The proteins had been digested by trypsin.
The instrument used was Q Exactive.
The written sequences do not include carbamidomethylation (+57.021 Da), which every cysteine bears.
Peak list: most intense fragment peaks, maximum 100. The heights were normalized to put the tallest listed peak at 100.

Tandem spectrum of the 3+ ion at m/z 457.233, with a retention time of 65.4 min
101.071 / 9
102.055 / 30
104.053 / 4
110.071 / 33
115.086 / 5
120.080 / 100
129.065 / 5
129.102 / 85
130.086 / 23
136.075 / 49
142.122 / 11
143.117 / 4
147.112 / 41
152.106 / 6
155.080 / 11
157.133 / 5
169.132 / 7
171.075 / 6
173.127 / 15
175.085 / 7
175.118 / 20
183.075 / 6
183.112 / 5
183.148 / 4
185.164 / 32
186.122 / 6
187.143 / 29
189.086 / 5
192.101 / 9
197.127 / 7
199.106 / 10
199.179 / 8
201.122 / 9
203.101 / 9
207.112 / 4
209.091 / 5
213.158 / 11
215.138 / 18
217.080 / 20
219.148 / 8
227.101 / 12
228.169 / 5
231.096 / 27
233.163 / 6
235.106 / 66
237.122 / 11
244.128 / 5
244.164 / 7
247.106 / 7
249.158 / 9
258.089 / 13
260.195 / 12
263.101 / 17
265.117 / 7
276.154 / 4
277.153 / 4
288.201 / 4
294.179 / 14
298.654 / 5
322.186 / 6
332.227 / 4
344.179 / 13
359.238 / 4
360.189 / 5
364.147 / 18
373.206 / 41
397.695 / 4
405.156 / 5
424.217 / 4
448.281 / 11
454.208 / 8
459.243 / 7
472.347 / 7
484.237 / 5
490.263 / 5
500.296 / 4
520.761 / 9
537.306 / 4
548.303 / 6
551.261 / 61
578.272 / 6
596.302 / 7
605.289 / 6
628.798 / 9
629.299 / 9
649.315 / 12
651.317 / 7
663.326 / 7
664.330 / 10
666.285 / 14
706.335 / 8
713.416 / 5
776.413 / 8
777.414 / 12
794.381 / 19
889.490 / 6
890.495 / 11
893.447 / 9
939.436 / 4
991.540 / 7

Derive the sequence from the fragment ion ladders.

In neutral form, the 3+ precursor at m/z 457.233 has a mass of 1368.677 Da.

y fragments, read from the C-terminus, starting with one water and one proton (19.018):
y1 147.112: +128.094 = K
y2 294.179: +147.067 = F
y3 454.208: +160.029 = C(+57.02)
y4 551.261: +97.053 = P
y5 666.285: +115.024 = D
y6 794.381: +128.096 = K
y7 893.447: +99.066 = V
Spacing between the final y ion and MH+: 476.24 = a stretch that the mass alone does not identify

Putting the steps together: [476.24]VKDPCFK. This is not a full sequence.

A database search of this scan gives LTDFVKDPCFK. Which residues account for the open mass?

476.24 Da is LTDF, whose residues add up to 476.227.
Total: 1368.675 Da calculated, 1368.677 Da from the precursor.

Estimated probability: 99%
Fragment matches: imm F at 120.080; y1-H2O at 129.102; y1-NH3 at 130.086; y1 at 147.112; a2 at 187.143; b2-H2O at 197.127; b2 at 215.138; y2-NH3 at 277.153; y2 at 294.179; internal TDF at 364.147; y6²⁺ at 397.695; internal PCF at 405.156; y3 at 454.208; internal DFVK at 490.263; y8²⁺ at 520.761; y4 at 551.261; y9²⁺ at 578.272; y10²⁺ at 628.798; y10²⁺ iso1 at 629.299; y5 at 666.285; y6 at 794.381; y7 at 893.447
Looks chimeric with: VLYTLLDSEGKK, 3+, precursor 455.92. Ions: b2 at 213.158; y3 at 332.227; y5 at 548.303; y6 at 663.326; y7 at 776.413; y8 at 889.490